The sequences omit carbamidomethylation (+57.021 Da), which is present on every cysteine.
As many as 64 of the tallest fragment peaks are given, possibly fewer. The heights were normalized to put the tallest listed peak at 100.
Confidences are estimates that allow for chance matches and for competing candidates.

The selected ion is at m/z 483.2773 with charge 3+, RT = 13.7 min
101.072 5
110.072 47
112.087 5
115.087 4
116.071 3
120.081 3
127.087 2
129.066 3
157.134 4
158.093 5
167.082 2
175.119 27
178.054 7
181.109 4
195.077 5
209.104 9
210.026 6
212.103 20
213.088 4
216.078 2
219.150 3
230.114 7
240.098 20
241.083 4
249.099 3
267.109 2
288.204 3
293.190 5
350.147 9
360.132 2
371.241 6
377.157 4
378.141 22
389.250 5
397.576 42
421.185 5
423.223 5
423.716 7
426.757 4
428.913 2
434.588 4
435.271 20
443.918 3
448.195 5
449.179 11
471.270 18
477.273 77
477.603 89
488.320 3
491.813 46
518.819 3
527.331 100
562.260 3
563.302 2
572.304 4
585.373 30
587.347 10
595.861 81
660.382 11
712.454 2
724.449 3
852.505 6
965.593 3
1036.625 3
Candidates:
1. QEHAIQRPVTLR (almost certain, 99%)
PTMs: none
Matched intensity: 86%
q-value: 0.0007
Protein match: Molybdopterin molybdenumtransferase (moeA, A0A0S4KUD7)
Position in protein: 73-84
Fragment matches: 101.072 a1, 110.072 imm. H, 112.087 imm. R-NH3, 158.093 y1-NH3, 175.119 y1, 181.109 internal HA-CO, 209.104 internal HA, 230.114 a2, 240.098 b2-H2O, 241.083 b2-NH3, 249.099 internal EH-H2O, 267.109 internal EH, 288.204 y2, 293.190 y5^2, 371.241 y6^2, 377.157 b3-H2O, 378.141 b3-NH3, 389.250 y3, 397.576 y10^3, 423.223 b7-H2O^2, 423.716 b7-NH3^2, 426.757 y7-NH3^2, 435.271 y7^2, 448.195 b4-H2O, 449.179 b4-NH3, 477.273 parent-H2O^3, 477.603 parent-NH3^3, 488.320 y4, 491.813 y8^2, 518.819 y9-NH3^2, 527.331 y9^2, 562.260 b5-NH3, 572.304 b10-NH3^2, 585.373 y5, 587.347 y10-NH3^2, 595.861 y10^2, 660.382 y11^2, 724.449 y6-NH3, 852.505 y7-NH3, 965.593 y8-NH3, 1036.625 y9-NH3

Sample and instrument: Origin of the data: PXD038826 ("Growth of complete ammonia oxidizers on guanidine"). Organism: Candidatus Nitrospira inopinata. For digestion, trypsin was used. The peptide ions were fragmented by HCD; the mass spectrometer was Q Exactive HF.